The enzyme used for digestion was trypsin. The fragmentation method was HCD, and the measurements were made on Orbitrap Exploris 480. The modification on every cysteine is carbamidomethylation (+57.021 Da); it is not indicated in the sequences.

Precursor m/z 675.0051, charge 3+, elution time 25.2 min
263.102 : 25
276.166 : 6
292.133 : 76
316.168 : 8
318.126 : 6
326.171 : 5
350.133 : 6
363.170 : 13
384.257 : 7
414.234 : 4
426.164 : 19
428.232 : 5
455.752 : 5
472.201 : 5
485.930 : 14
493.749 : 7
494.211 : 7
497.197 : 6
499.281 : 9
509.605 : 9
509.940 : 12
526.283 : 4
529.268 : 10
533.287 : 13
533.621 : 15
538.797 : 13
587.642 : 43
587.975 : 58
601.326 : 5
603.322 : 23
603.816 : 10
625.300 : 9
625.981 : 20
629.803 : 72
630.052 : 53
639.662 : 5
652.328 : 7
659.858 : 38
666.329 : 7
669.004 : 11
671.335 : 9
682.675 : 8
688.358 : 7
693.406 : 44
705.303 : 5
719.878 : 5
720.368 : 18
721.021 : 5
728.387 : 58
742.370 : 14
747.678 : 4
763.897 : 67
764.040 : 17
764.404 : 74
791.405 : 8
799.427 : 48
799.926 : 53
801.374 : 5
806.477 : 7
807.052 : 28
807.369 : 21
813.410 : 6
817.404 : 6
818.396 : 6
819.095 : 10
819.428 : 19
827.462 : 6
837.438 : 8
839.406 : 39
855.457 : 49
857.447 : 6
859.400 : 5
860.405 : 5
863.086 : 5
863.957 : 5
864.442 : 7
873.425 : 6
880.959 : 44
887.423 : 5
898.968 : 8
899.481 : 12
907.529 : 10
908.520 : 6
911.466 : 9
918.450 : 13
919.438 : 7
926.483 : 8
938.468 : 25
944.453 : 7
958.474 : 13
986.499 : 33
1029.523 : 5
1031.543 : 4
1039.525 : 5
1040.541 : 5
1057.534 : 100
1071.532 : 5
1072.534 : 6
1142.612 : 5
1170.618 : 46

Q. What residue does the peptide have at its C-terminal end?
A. Arginine, R.

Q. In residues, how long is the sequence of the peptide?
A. The peptide is 17 residues long.

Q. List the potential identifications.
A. {"FDYAAHLESLRPVYGER": "99%"}

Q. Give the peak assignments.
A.
* 263.102 = b2
* 350.133 = internal DYA
* 426.164 = b3
* 497.197 = b4
* 533.287 = y14³⁺
* 533.621 = y14³⁺ iso1
* 538.797 = y9²⁺
* 587.642 = y15³⁺
* 587.975 = y15³⁺ iso1
* 603.322 = y10²⁺
* 625.981 = y16³⁺
* 652.328 = b11²⁺
* 659.858 = y11²⁺
* 669.004 = parent-H2O³⁺
* 705.303 = b6
* 719.878 = y12-NH3²⁺
* 720.368 = y6
* 728.387 = y12²⁺
* 763.897 = y13²⁺
* 764.404 = y13²⁺ iso1
* 799.427 = y14²⁺
* 799.926 = y14²⁺ iso1
* 818.396 = b7
* 880.959 = y15²⁺
* 938.468 = y16²⁺
Further peaks fit a co-eluting peptide: TDTLTEAIEEAR [z=2] - y6 688.358, y7 817.404, y8 918.450, y9 1031.543